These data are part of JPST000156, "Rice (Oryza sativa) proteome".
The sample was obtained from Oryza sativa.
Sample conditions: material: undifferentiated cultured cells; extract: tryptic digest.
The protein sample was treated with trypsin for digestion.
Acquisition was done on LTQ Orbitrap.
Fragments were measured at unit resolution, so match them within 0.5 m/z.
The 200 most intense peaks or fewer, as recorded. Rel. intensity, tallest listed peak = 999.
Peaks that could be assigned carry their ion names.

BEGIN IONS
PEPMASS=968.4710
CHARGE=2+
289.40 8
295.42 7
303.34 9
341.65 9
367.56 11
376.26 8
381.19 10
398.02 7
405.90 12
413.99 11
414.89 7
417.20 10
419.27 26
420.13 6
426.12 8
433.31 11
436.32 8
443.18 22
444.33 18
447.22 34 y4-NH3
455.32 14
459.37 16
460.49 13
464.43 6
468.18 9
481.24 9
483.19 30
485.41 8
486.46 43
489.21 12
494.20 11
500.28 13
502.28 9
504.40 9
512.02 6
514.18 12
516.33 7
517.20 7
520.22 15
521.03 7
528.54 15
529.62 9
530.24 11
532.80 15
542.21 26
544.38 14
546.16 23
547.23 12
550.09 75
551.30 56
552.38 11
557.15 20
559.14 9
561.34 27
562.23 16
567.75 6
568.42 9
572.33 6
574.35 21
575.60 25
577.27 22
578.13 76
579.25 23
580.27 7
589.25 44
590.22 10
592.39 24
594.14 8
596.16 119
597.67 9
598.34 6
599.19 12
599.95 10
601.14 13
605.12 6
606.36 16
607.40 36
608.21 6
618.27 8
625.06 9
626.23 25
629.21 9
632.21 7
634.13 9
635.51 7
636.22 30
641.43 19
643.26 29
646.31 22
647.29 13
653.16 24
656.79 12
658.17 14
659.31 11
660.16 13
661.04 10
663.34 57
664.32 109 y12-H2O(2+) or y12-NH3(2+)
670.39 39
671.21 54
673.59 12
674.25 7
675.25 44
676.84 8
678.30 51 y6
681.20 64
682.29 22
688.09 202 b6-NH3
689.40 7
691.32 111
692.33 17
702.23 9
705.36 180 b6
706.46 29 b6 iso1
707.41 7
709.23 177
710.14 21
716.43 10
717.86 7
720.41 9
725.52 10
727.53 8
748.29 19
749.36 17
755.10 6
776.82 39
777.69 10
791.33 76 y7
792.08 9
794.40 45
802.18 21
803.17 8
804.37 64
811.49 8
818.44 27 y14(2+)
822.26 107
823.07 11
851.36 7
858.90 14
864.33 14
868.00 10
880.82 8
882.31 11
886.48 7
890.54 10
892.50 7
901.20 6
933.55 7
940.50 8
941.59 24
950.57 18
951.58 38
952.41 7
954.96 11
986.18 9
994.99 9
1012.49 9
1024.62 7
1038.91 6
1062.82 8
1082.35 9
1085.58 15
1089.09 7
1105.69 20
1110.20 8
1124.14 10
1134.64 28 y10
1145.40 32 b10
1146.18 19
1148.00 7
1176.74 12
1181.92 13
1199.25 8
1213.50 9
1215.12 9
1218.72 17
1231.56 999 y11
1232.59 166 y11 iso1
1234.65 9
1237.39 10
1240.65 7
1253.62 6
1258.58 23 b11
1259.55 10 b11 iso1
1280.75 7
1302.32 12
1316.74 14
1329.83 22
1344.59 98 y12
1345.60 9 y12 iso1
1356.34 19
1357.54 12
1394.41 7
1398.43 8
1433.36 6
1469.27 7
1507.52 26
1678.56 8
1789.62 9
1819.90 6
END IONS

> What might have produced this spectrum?
ANDQYLPPFVIVDDSDK
Confidence: very strong

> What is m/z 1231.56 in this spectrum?
The signal at m/z 1231.56 corresponds to y11, namely the last 11 residues (PPFVIVDDSDK), charge 1+.

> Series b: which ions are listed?
b6, b10 and b11.

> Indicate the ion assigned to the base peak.
The ion at m/z 1231.56 is y11, corresponding to the last 11 residues (PPFVIVDDSDK), charge 1+.

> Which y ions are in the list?
y6, y7, y10, y11, y12 and y14.